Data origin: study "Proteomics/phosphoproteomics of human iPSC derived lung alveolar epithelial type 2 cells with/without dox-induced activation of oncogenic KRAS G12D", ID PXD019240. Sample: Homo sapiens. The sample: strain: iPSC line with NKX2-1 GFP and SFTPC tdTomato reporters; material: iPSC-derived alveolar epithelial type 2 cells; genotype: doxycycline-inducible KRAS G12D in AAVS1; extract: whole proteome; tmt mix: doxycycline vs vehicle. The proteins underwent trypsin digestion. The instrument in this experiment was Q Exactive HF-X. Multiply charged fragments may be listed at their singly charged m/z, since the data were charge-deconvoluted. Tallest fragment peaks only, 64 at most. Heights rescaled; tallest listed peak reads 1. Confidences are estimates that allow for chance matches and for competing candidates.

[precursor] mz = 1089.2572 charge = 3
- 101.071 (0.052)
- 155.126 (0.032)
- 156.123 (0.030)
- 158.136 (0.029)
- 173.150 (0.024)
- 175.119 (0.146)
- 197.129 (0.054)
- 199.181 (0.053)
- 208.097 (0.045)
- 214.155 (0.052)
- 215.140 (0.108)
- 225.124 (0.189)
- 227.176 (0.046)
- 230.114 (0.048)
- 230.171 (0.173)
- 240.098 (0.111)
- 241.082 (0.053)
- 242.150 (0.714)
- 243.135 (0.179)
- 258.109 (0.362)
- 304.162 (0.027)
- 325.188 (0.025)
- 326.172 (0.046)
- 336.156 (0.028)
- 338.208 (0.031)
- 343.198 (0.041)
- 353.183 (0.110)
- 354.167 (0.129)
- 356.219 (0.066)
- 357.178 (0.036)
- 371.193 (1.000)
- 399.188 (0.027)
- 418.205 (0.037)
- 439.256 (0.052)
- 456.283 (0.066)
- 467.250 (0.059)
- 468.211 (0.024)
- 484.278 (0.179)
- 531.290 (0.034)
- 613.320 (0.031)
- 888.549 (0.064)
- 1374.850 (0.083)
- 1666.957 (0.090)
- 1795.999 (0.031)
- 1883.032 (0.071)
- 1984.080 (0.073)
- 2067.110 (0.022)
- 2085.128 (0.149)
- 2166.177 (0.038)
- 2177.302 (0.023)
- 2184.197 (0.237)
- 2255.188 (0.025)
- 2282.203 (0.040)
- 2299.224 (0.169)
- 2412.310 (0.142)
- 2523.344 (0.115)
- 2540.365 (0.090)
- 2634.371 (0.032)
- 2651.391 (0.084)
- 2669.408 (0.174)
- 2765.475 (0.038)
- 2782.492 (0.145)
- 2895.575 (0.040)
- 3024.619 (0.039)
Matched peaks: 371.193 (b3) | 242.150 (b2) | 258.109 (internal-QE) | 2184.197 (y14) | 225.124 (b2-NH3) | 484.278 (b4) | 243.135 (internal-EI) | 2669.408 (y18) | 230.171 (intact tag) | 2299.224 (y15) | 2085.128 (y13) | 175.119 (y1) | 2782.492 (y19) | 2412.310 (y16) | 354.167 (b3-NH3) | 2523.344 (y17-NH3) | 240.098 (internal-QE-H2O) | 353.183 (b3-H2O) | 215.140 (internal-EI-CO) | 1666.957 (y9) | 2540.365 (y17) | 2651.391 (y18-H2O) | 1374.850 (y7) | 1984.080 (y12) | 1883.032 (y11) | 456.283 (a4) | 356.219 (internal-EII) | 888.549 (y5) | 467.250 (b4-NH3) | 199.181 (internal-II-CO) | 214.155 (a2) | 101.071 (immonium Q) | 230.114 (internal-QE-CO) | 227.176 (internal-II) | 343.198 (a3) | 2895.575 (y20) | 2282.203 (y15-NH3) | 3024.619 (y21) | 2166.177 (y14-H2O) | 2765.475 (y19-NH3) | 418.205 (y3) | 357.178 (internal-QLD) | 531.290 (y4) | 338.208 (internal-EII-H2O) | 1795.999 (y10) | 304.162 (y2) | 2067.110 (y13-H2O)
Putative peptide: IQEIIEQLDVTTSEYEK[+229.1629]EK[+229.1629]LNER
P(correct): 99%
Chemical formula: C137[13C]8H239N33[15N]2O49; Theoretical neutral mass: 3264.7495 Da; Matched intensity: 91%; Species: Homo sapiens; Neutral mass: 3264.750 Da; Order not shown by the fragments: I1-Q2, Y15-E16, K17-E18